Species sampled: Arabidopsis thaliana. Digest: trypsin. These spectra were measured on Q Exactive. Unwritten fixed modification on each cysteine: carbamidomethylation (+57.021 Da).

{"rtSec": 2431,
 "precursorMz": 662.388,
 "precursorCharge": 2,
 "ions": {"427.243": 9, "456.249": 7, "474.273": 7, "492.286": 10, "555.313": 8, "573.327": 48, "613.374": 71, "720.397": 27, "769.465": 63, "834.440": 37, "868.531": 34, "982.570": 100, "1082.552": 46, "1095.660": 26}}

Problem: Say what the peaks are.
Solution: 613.374 -> y5, 769.465 -> y6 +K[Formyl], 868.531 -> y7 +V, 982.570 -> y8 +N, 1095.660 -> y9 +I, 456.249 -> b4, 555.313 -> b5 +V

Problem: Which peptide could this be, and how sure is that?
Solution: DIINVK[Formyl]PLIDR 0.90